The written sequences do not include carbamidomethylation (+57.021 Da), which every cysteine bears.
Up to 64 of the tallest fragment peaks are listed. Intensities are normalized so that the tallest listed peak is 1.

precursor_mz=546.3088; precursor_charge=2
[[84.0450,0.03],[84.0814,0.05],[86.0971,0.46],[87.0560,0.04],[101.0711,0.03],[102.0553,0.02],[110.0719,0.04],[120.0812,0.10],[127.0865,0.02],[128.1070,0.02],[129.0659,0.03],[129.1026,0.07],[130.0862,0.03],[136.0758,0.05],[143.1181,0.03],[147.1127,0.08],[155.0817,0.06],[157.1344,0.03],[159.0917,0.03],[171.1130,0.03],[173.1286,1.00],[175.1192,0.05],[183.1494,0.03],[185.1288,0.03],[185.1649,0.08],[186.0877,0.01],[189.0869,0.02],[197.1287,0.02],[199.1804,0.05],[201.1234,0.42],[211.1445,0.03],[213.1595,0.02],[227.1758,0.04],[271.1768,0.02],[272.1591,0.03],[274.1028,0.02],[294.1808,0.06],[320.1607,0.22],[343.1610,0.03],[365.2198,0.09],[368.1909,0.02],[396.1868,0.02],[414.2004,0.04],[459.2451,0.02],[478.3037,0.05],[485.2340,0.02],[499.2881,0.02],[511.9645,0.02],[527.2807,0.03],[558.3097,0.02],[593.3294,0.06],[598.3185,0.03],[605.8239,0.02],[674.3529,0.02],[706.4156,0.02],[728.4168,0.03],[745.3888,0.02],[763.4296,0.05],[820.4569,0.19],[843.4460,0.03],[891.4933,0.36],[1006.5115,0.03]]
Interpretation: SLAGGLDIAFK (99%)
Molecular formula: C50H82N12O15
Precursor error: +0.7 ppm
Matched intensity: 73%
Backbone bonds with an ion: 9 of 10
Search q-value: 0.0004
Neutral mass: 1090.603 Da
Residues whose order the peaks leave open: S1-L2
Explained peaks:
[[84.0450,0.03] "?",[84.0814,0.05] "immonium K-NH3",[86.0971,0.46] "immonium L/I",[87.0560,0.04] "?",[101.0711,0.03] "int. AG-CO",[102.0553,0.02] "?",[110.0719,0.04] "?",[120.0812,0.10] "immonium F",[127.0865,0.02] "?",[128.1070,0.02] "?",[129.0659,0.03] "int. AG",[129.1026,0.07] "y1-H2O",[130.0862,0.03] "y1-NH3",[136.0758,0.05] "?",[143.1181,0.03] "int. GL-CO",[147.1127,0.08] "y1",[155.0817,0.06] "?",[157.1344,0.03] "int. LA-CO",[159.0917,0.03] "?",[171.1130,0.03] "int. GL",[173.1286,1.00] "a2",[175.1192,0.05] "?",[183.1494,0.03] "?",[185.1288,0.03] "int. LA",[185.1649,0.08] "?",[186.0877,0.01] "int. AGG",[189.0869,0.02] "?",[197.1287,0.02] "?",[199.1804,0.05] "?",[201.1234,0.42] "b2",[211.1445,0.03] "?",[213.1595,0.02] "?",[227.1758,0.04] "?",[271.1768,0.02] "?",[272.1591,0.03] "b3",[274.1028,0.02] "?",[294.1808,0.06] "y2",[320.1607,0.22] "?",[343.1610,0.03] "int. GGLD",[365.2198,0.09] "y3",[368.1909,0.02] "b5-H2O",[396.1868,0.02] "?",[414.2004,0.04] "?",[459.2451,0.02] "?",[478.3037,0.05] "y4",[485.2340,0.02] "?",[499.2881,0.02] "b6",[511.9645,0.02] "?",[527.2807,0.03] "?",[558.3097,0.02] "?",[593.3294,0.06] "y5",[598.3185,0.03] "?",[605.8239,0.02] "?",[674.3529,0.02] "?",[706.4156,0.02] "y6",[728.4168,0.03] "?",[745.3888,0.02] "?",[763.4296,0.05] "y7",[820.4569,0.19] "y8",[843.4460,0.03] "?",[891.4933,0.36] "y9",[1006.5115,0.03] "?"]

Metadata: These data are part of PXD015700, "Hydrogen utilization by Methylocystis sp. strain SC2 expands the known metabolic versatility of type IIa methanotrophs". The sample was sourced from Methylocystis hydrogenophila. The sample was digested using trypsin. The instrument in this experiment was Q Exactive.